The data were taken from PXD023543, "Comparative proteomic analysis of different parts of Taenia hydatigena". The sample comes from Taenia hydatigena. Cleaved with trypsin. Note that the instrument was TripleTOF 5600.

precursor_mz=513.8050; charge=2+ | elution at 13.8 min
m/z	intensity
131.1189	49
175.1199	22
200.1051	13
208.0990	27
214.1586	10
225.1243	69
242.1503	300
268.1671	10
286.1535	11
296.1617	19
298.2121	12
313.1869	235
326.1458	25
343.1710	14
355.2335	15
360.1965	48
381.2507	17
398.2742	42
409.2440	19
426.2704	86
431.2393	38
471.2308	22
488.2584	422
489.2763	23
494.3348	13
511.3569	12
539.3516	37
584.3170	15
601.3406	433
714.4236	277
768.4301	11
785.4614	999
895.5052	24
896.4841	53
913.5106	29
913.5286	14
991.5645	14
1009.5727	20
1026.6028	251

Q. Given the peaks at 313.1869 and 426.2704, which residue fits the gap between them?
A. A difference of 113.0835 is observed; it matches leucine or isoleucine (L/I), residue mass 113.0841.

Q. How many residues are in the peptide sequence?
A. 10 residues long.

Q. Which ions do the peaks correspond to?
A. 175.1199 -> y1 +R, 360.1965 -> y3 +GQ, 431.2393 -> y4 +A, 488.2584 -> y5 +G, 601.3406 -> y6 +L, 714.4236 -> y7 +I, 785.4614 -> y8 +A, 913.5286 -> y9 +Q, 242.1503 -> b2 +LQ, 313.1869 -> b3 +A, 426.2704 -> b4 +I, 539.3516 -> b5 +L, 286.1535 -> y2-NH3, 343.1710 -> y3-NH3, 471.2308 -> y5-NH3, 584.3170 -> y6-NH3, 768.4301 -> y8-NH3, 896.4841 -> y9-NH3, 225.1243 -> b2-NH3, 296.1617 -> b3-NH3, 409.2440 -> b4-NH3, 214.1586 -> a2, 398.2742 -> a4, 511.3569 -> a5, 1026.6028 -> precursor, 298.2121 -> internal AIL, 355.2335 -> internal AILG

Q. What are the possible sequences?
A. LQAILGAGQR, probability 0.99